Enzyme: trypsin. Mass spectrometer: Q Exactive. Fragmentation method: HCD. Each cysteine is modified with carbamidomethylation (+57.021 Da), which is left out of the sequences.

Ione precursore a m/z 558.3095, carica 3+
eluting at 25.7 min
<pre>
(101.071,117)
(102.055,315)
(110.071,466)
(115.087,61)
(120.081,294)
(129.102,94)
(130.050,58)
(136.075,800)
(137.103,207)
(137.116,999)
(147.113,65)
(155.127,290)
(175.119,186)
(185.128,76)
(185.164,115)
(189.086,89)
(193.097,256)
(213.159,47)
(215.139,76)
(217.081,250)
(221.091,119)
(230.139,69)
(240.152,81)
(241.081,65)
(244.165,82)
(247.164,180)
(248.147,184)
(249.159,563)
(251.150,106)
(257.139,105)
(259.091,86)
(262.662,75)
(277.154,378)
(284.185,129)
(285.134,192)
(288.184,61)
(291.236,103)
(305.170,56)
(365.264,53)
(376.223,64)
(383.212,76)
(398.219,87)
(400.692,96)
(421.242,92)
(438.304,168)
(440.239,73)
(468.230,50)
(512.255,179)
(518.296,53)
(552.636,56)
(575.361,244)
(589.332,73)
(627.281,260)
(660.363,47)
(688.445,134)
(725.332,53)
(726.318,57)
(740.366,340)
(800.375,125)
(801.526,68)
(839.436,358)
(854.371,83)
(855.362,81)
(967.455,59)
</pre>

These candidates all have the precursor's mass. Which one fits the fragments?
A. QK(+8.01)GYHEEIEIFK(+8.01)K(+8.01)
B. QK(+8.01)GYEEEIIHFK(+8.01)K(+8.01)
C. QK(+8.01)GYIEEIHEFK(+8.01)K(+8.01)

B.

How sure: very strong
Peak identities:
m/z 101.071: a(1)
m/z 102.055: imm E
m/z 110.071: imm H
m/z 120.081: imm F
m/z 136.075: imm Y
m/z 137.116: y(1)-H2O
m/z 155.127: y(1)
m/z 247.164: b(2)-H2O
m/z 248.147: b(2)-NH3
m/z 288.184: y(4)^2+
m/z 291.236: y(2)
m/z 305.170: b(3)-NH3
m/z 398.219: IHF internal
m/z 421.242: HFK(+8.01) internal
m/z 438.304: y(3)
m/z 468.230: b(4)-NH3
m/z 552.636: p-NH3^3+
m/z 575.361: y(4)
m/z 688.445: y(5)
m/z 725.332: b(6)-H2O
m/z 726.318: b(6)-NH3
m/z 801.526: y(6)
m/z 854.371: b(7)-H2O
m/z 855.362: b(7)-NH3
m/z 967.455: b(8)-H2O